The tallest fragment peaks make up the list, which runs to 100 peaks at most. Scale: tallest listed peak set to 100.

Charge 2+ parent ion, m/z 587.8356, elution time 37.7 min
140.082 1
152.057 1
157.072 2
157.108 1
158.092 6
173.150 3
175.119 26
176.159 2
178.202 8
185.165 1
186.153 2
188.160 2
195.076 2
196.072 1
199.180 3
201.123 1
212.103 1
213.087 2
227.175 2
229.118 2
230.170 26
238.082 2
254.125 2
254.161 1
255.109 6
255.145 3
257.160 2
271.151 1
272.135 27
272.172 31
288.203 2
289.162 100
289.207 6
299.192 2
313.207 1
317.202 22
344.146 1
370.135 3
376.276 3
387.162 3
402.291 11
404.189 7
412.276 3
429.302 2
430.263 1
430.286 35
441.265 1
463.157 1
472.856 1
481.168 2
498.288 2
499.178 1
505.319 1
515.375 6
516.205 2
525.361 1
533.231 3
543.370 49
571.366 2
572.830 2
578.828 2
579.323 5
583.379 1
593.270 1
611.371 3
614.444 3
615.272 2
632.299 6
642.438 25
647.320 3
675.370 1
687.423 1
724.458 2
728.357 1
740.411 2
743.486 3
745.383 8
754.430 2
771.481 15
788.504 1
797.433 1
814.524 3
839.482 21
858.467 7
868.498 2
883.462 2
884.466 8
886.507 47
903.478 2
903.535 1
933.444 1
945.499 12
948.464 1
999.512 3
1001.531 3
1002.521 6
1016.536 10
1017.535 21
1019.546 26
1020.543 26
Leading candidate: (tmt)-SIIVEDNR
Probability: 99%
PTMs: a TMT 6/10/11-plex tag on the N-terminus; Chemical formula: C47[13C]4H88N13[15N]O17; Calculated monoisotopic mass: 1173.6556 Da; Protein's organism: Mus musculus; Measured neutral mass: 1173.657 Da; Residues whose order the peaks leave open: none
Ion assignments: 157.108 [y1-H2O] | 158.092 [y1-NH3] | 175.119 [y1] | 199.180 [internal-II-CO] | 201.123 [internal-VE-CO] | 227.175 [internal-II] | 229.118 [internal-VE] | 230.170 [whole tag] | 271.151 [y2-H2O] | 272.135 [y2-NH3] | 289.162 [y2] | 289.207 [a1] | 317.202 [b1] | 344.146 [internal-VED] | 387.162 [y3-NH3] | 402.291 [a2] | 404.189 [y3] | 412.276 [b2-H2O] | 430.286 [b2] | 515.375 [a3] | 516.205 [y4-NH3] | 525.361 [b3-H2O] | 533.231 [y4] | 543.370 [b3] | 578.828 [precursor-H2O²⁺] | 579.323 [precursor-NH3²⁺] | 614.444 [a4] | 615.272 [y5-NH3] | 632.299 [y5] | 642.438 [b4] | 728.357 [y6-NH3] | 743.486 [a5] | 745.383 [y6] | 771.481 [b5] | 858.467 [y7] | 868.498 [b6-H2O] | 886.507 [b6]

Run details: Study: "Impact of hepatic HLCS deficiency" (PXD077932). Species of origin: Mus musculus. Sample details: run type: fraction series; material: liver; genotype: Hlcs floxed; time: 24 h fasted; tmt mix: eGFP-injected control and iCre-injected Hlcs liver knockout; fraction: 18. The digesting enzyme was trypsin. MS instrument: Orbitrap Fusion Lumos | fragmentation: HCD.